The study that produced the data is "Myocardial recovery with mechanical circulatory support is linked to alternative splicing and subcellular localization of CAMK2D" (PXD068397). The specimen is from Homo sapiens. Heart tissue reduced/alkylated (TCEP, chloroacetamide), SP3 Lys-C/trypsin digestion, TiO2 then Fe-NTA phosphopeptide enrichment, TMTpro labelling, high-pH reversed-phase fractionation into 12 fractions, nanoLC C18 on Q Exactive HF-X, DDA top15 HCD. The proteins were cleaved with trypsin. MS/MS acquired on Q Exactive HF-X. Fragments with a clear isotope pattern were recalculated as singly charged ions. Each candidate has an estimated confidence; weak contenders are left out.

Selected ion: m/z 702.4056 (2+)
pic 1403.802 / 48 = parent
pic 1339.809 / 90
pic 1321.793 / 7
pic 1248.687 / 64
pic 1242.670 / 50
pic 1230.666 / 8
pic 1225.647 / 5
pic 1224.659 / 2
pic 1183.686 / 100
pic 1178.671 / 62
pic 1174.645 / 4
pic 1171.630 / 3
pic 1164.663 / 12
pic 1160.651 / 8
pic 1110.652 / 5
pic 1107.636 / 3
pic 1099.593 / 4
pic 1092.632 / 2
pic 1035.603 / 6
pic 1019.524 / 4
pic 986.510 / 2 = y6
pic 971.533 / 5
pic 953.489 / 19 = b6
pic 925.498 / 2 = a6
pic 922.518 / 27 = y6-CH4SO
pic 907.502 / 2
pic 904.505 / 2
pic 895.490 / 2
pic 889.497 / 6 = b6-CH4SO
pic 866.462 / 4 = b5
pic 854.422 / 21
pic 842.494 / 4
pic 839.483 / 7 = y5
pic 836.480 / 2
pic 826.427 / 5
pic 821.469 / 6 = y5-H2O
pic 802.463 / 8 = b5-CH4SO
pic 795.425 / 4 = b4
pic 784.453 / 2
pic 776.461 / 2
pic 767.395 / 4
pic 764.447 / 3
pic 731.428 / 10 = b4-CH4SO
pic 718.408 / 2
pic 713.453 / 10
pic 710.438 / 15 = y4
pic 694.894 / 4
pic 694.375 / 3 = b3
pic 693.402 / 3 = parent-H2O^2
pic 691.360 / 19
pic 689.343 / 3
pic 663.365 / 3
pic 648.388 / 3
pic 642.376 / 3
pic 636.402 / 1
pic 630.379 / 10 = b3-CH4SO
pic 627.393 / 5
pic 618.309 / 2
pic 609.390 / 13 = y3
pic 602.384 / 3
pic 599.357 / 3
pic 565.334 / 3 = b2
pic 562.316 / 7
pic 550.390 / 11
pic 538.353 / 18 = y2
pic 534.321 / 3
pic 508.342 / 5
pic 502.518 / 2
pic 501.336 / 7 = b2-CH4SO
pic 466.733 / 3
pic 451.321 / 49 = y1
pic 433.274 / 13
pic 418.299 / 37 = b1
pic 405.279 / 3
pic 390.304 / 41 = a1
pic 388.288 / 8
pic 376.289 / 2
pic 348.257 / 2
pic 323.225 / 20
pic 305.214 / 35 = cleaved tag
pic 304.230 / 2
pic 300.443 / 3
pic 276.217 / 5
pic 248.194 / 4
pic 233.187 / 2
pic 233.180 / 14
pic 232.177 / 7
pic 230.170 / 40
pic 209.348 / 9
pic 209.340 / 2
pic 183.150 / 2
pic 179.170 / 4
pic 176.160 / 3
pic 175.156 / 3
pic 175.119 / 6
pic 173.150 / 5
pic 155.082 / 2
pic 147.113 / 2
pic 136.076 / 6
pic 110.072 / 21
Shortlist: {"(+304.21)-IM(+15.99)ETASK(+304.21)": "secure"}
PTMs: a TMTpro tag on the N-terminus, oxidation on M2 and a TMTpro tag on K7
Precursor error: -1.5 ppm
Share of listed intensity explained: 33%
Protein: A-kinase anchor protein SPHKAP (SPHKAP, Q2M3C7)
Protein positions: 647-653
Taxon: Homo sapiens
Precursor neutral mass: 1402.797 Da